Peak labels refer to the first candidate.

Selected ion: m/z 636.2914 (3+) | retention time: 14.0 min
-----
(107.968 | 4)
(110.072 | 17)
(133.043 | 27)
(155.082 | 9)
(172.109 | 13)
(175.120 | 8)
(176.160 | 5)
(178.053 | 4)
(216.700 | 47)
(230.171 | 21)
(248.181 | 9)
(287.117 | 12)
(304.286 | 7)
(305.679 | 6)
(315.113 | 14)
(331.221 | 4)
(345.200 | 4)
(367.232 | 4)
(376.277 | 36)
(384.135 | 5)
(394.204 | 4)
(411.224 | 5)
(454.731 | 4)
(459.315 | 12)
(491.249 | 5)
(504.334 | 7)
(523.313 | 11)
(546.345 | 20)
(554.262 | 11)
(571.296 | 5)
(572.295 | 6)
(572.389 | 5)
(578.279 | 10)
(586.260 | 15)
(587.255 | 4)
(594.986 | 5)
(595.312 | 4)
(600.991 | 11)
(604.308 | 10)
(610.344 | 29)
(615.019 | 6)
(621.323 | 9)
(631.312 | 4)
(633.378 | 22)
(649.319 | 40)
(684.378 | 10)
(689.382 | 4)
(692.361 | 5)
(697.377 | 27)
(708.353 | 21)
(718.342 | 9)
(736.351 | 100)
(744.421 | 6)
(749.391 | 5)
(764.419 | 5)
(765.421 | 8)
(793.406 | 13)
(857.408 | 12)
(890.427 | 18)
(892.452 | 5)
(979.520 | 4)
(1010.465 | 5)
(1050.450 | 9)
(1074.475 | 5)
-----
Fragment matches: 376.277 = y1; 523.313 = y2; 610.344 = y3; 305.679 = y3^2; 697.377 = y4; 857.408 = y5; 586.260 = y8^2; 331.221 = b1; 491.249 = b2; 578.279 = b3; 649.319 = b4; 736.351 = b5; 890.427 = b7; 1050.450 = b8; 459.315 = y2-CH4SO; 546.345 = y3-CH4SO; 633.378 = y4-CH4SO; 793.406 = y5-CH4SO; 1010.465 = y7-CH4SO; 554.262 = y8-CH4SO^2; 631.312 = b4-H2O; 718.342 = b5-H2O; 621.323 = a4; 708.353 = a5; 155.082 = int PG; 315.113 = int PGC[+57.0215]; 133.043 = imm(C(cam)); 230.171 = tag ion
First choice: [+229.1629]-TC[+57.0215]SASPGC[+57.0215]C[+57.0215]SSM[+15.9949]K[+229.1629] (prob. 99%)
Modifications: a TMT 6/10/11-plex tag on the N-terminus, carbamidomethylation on C2, carbamidomethylation on C8, carbamidomethylation on C9, oxidation on M12 and a TMT 6/10/11-plex tag on K13
Chemical formula: C68[13C]8H129N19[15N]2O27S4
Precursor mass error: +3.4 ppm
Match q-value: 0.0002
From protein: Inositol-tetrakisphosphate 1-kinase (Itpk1, A0A0G2K7L4)
Protein's organism: Rattus norvegicus
Observed mass: 1905.852 Da
Residues whose order the peaks leave open: P6-G7

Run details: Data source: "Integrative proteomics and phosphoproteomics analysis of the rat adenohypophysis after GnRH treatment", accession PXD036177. The analysed material came from Rattus norvegicus. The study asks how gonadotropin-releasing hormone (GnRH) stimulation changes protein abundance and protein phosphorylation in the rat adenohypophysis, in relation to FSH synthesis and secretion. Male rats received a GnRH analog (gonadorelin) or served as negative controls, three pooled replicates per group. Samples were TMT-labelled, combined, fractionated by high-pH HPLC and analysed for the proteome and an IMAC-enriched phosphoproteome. The sample: material: adenohypophysis; multiplexed conditions: negative control and GnRH (gonadorelin) treated. The protease here was trypsin. The instrument was Q Exactive HF, and the fragmentation method was HCD.